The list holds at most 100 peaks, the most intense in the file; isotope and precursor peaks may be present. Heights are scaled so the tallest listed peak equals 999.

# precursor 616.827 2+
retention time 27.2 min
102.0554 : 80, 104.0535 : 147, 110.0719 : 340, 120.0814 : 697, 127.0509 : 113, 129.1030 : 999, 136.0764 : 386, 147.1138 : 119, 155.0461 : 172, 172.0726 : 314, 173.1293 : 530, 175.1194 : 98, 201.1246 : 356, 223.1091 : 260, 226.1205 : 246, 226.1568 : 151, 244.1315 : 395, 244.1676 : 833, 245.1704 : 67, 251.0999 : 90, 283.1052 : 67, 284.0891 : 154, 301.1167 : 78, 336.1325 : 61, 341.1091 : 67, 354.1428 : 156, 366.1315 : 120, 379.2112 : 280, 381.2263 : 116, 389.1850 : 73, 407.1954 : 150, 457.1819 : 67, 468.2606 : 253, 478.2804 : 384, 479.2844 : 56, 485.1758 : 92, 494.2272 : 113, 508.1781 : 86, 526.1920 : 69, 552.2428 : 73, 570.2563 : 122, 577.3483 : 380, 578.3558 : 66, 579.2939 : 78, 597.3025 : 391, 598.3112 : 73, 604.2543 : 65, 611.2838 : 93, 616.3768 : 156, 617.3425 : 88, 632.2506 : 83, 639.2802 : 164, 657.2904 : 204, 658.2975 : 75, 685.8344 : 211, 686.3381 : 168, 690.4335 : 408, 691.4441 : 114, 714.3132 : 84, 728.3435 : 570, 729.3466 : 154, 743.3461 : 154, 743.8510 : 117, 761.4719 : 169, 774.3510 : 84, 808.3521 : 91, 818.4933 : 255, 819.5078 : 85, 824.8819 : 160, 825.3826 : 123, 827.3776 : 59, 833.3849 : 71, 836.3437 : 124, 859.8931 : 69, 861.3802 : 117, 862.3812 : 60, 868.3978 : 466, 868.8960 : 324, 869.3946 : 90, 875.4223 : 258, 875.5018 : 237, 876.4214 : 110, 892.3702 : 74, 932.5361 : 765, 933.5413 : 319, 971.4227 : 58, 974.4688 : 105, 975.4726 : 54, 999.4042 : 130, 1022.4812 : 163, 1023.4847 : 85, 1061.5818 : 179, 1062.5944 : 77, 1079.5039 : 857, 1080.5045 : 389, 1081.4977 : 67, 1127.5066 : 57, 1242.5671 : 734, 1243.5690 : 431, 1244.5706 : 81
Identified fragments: [(175.1194, "y_1 +R"), (379.2112, "y_3 +GF"), (478.2804, "y_4 +V"), (577.3483, "y_5 +V"), (690.4335, "y_6 +L"), (761.4719, "y_7 +A"), (818.4933, "y_8 +G"), (932.5361, "y_10 +GG"), (1061.5818, "y_11 +E"), (172.0726, "b_2 +GN"), (301.1167, "b_3 +E"), (155.0461, "b_2-17"), (283.1052, "b_3-18"), (284.0891, "b_3-17"), (341.1091, "b_4-17"), (526.1920, "b_7-17"), (639.2802, "b_8-17"), (102.0554, "immonium E"), (120.0814, "immonium F"), (479.2844, "y_4+i"), (578.3558, "y_5+i"), (933.5413, "y_10+i"), (1062.5944, "y_11+i")]
Rank 1: GNEGGGALVVGFR
Confidence: 0.99
Theoretical neutral mass: 1231.6309 Da; Share of listed intensity explained: 26%; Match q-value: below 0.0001
Probably co-isolated: ISYDKYGFFMESHPK [z=3] - y_1 147.1138, b_2 201.1246, y_2 244.1676, y_3 381.2263, y_4 468.2606, y_5 597.3025, y_6 728.3435, b_8 974.4688, y_8 1022.4812, y_9 1079.5039, y_10 1242.5671

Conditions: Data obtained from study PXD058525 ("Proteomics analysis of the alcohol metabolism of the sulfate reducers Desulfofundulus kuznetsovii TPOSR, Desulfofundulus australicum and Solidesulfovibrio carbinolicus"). Cleavage enzyme: trypsin. MS2 spectra: HCD, acquired on Orbitrap Exploris 480.